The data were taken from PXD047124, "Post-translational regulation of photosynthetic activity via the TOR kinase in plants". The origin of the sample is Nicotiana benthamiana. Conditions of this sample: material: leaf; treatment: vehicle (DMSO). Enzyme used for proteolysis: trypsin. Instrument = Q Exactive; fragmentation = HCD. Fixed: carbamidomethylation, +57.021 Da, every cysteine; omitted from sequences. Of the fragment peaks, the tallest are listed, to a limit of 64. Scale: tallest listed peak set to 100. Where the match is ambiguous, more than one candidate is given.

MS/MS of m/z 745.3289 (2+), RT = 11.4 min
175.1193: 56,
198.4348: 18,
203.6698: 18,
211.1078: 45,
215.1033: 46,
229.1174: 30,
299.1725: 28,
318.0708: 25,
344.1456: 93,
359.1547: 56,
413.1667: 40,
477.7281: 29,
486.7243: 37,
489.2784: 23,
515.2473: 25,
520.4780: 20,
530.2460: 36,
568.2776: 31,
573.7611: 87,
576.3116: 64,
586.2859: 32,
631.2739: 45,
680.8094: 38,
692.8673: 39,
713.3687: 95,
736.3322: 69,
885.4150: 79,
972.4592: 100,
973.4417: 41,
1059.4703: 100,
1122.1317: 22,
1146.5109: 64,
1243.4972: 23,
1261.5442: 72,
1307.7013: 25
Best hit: [+42.0106]-SVDSSSGDHSSNIR [secure, 99%]
Molecular formula: C57H92N20O27 | Theoretical neutral mass: 1488.6441 Da | Precursor mass error: -0.6 ppm | Backbone bonds with an ion: 10 of 13 | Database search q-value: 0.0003 | Measured neutral mass: 1488.643 Da
Annotated peaks: 175.1193 -> y_1; 211.1078 -> b_2-18; 215.1033 -> internal VD; 229.1174 -> b_2; 344.1456 -> b_3; 413.1667 -> b_4-18; 477.7281 -> y_9-18^2+; 486.7243 -> y_9^2+; 489.2784 -> y_4; 530.2460 -> y_10^2+; 573.7611 -> y_11^2+; 576.3116 -> y_5; 631.2739 -> y_12^2+; 680.8094 -> y_13^2+; 713.3687 -> y_6; 736.3322 -> prec-18^2+; 885.4150 -> y_8; 972.4592 -> y_9; 1059.4703 -> y_10; 1146.5109 -> y_11; 1261.5442 -> y_12